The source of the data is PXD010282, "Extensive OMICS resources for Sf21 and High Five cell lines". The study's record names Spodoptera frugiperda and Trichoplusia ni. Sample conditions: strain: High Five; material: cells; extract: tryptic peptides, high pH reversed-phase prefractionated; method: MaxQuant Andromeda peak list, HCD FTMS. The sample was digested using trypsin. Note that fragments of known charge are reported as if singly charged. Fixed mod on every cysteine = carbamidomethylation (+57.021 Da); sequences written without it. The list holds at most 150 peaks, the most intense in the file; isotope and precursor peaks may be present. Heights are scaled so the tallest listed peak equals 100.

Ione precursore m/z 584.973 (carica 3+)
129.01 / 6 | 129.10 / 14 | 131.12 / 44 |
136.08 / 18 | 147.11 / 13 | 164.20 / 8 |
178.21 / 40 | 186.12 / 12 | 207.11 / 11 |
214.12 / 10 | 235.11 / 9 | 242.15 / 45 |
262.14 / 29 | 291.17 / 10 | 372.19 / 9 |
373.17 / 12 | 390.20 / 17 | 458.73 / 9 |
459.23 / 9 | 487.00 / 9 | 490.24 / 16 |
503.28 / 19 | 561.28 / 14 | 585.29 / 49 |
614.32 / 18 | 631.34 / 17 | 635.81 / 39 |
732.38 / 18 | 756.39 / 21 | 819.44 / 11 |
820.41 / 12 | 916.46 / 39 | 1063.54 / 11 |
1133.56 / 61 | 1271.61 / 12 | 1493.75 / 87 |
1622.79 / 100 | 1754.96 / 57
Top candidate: LQQLHAQW(+15.99)TQLQDK (probable, 90%)
Modifications: oxidation on W8
Elemental formula: C77H121N23O24
Calculated monoisotopic mass: 1751.8955 Da
Intensity explained: 64%
Bonds covered: 11 of 13
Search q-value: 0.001
Stretches of unproven order: Q3-L4, A6-Q7
Interpreted peaks: {"147.11": "y1", "262.14": "y2", "390.20": "y3", "503.28": "y4", "631.34": "y5", "732.38": "y6", "1133.56": "y9", "635.81": "y10^2+", "756.39": "y12^2+", "820.41": "y13^2+", "242.15": "b2", "819.44": "b7", "129.10": "y1-H2O", "372.19": "y3-H2O", "373.17": "y3-NH3", "614.32": "y5-NH3", "916.46": "y7-H2O", "458.73": "y7-H2O^2+", "1493.75": "y12-H2O", "1622.79": "y13-NH3", "459.23": "y7-H2O^2+ isotope"}